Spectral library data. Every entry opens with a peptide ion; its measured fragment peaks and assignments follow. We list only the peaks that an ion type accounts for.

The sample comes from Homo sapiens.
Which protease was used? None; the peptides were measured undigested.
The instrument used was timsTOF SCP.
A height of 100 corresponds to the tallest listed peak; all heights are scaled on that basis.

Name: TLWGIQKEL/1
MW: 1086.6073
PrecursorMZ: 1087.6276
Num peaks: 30
244.109 7 internal WG
257.162 5 internal QK
357.194 10 internal LWG
386.203 8 internal QKE
389.243 39 y3
401.223 8 b3
427.268 9 internal GIQK
440.230 12 b4-H2O
458.241 87 b4
485.253 23 internal WGIQ
499.290 22 y4-H2O
500.271 37 y4-NH3
517.297 44 y4
543.327 22 a5
553.314 15 b5-H2O
571.325 40 b5
613.348 16 y5-NH3
630.387 6 y5
669.387 4 y6-H2O
670.392 25 y6-NH3
681.377 15 b6-H2O
687.405 37 y6
699.385 35 b6
827.485 26 b7
855.471 15 y7-H2O
873.488 100 y7
938.518 5 b8-H2O
956.526 57 b8
969.545 4 y8-NH3
1070.609 12 precursor-NH3
Estimated confidence: 0.99

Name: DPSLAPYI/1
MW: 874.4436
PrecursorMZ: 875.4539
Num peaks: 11
295.165 7 y2
332.165 4 internal APY
392.219 94 y3
395.197 53 b4-H2O
413.207 4 b4
456.248 16 a5
463.254 20 y4
466.231 18 b5-H2O
484.241 100 b5
576.342 5 y5
663.383 6 y6
Estimated confidence: 0.99

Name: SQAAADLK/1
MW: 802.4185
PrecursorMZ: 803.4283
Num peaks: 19
216.104 6 b2
260.199 28 y2
287.138 26 b3
329.147 10 internal AAAD
340.159 10 b4-H2O
358.179 16 b4
375.227 37 y3
411.201 9 b5-H2O
429.212 15 b5
446.262 25 y4
517.293 18 y5
526.232 6 b6-H2O
527.227 30 b6-NH3
544.234 100 b6
588.325 10 y6
629.322 8 a7
640.294 14 b7-NH3
657.321 37 b7
786.423 31 precursor-NH3
Estimated confidence: 0.99